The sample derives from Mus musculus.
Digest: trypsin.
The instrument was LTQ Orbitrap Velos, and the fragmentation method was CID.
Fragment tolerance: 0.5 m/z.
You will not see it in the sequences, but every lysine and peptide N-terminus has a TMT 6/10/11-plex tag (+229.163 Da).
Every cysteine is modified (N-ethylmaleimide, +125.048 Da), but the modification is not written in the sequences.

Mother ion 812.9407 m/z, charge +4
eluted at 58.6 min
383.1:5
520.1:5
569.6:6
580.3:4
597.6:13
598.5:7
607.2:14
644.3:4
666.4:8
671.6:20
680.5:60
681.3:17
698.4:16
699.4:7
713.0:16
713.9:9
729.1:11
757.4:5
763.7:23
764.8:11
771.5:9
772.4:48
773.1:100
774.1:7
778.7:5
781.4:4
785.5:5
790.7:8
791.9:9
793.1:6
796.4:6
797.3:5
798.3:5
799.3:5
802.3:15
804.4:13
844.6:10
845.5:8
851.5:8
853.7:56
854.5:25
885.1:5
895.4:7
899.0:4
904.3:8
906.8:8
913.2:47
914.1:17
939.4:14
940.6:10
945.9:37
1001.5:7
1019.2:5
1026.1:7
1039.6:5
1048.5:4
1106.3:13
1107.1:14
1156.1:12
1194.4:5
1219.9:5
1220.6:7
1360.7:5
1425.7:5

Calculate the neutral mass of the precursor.
3247.734 Da, i.e. (m/z − 1.00728) × 4.

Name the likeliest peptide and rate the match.
LRPQSVQSSFPSPPSPSSDVQLTTLAHR
Confidence in the match: 99%

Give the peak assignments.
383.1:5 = y3
520.1:5 = unassigned
569.6:6 = unassigned
580.3:4 = y5-NH3
597.6:13 = y5
598.5:7 = y5 M+1
607.2:14 = b9++
644.3:4 = unassigned
666.4:8 = unassigned
671.6:20 = unassigned
680.5:60 = b10++
681.3:17 = unassigned
698.4:16 = y6
699.4:7 = y6 M+1
713.0:16 = y13++
713.9:9 = unassigned
729.1:11 = b11++
757.4:5 = unassigned
763.7:23 = unassigned
764.8:11 = unassigned
771.5:9 = unassigned
772.4:48 = b12++
773.1:100 = unassigned
774.1:7 = unassigned
778.7:5 = unassigned
781.4:4 = unassigned
785.5:5 = unassigned
790.7:8 = unassigned
791.9:9 = unassigned
793.1:6 = unassigned
796.4:6 = unassigned
797.3:5 = unassigned
798.3:5 = unassigned
799.3:5 = unassigned
802.3:15 = unassigned
804.4:13 = unassigned
844.6:10 = y16-H2O++
845.5:8 = unassigned
851.5:8 = unassigned
853.7:56 = y16++
854.5:25 = unassigned
885.1:5 = unassigned
895.4:7 = unassigned
899.0:4 = unassigned
904.3:8 = b15-H2O++
906.8:8 = unassigned
913.2:47 = b15++
914.1:17 = unassigned
939.4:14 = y8
940.6:10 = y8 M+1
945.9:37 = y18++
1001.5:7 = unassigned
1019.2:5 = y19++
1026.1:7 = unassigned
1039.6:5 = b18-H2O++
1048.5:4 = b18++
1106.3:13 = y21++ or b19++
1107.1:14 = unassigned
1156.1:12 = b20++
1194.4:5 = unassigned
1219.9:5 = unassigned
1220.6:7 = unassigned
1360.7:5 = unassigned
1425.7:5 = unassigned